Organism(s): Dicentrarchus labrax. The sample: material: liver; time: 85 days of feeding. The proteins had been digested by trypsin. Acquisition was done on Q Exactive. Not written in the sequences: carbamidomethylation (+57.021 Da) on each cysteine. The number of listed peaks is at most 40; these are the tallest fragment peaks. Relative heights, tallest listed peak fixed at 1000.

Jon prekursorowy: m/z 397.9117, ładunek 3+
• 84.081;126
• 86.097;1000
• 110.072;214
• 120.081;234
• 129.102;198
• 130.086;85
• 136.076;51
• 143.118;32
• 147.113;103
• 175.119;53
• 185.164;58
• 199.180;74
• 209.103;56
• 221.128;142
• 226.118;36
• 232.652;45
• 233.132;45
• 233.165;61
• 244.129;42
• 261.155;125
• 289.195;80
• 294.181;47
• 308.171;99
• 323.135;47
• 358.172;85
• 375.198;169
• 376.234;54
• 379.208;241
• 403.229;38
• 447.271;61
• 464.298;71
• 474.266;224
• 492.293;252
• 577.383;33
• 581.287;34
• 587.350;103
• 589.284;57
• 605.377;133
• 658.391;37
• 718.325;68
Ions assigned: [(147.113, "y1 +K"), (261.155, "y2 +N"), (375.198, "y3 +N"), (474.266, "y4 +V"), (587.350, "y5 +L"), (294.181, "y5++"), (308.171, "b3 +GLH"), (379.208, "b4 +A"), (492.293, "b5 +L"), (605.377, "b6 +I"), (129.102, "y1-H2O"), (130.086, "y1-NH3"), (244.129, "y2-NH3"), (358.172, "y3-NH3"), (143.118, "a2"), (464.298, "a5"), (577.383, "a6"), (209.103, "internal-HA"), (84.081, "imm. K-NH3"), (86.097, "imm. L/I"), (110.072, "imm. H")]
Interpretation: GLHALILVNNK
P(correct): 0.99
Modified residues: none
Elemental formula: C54H94N16O14
Theoretical neutral mass: 1190.7135 Da
Mass error: -0.2 ppm
Backbone bonds with an ion: 8 of 10
Source protein: Decorin (dcn, A0A8C4P0V5)
Residues: 106-116
Residues the ladder does not order: G1-H3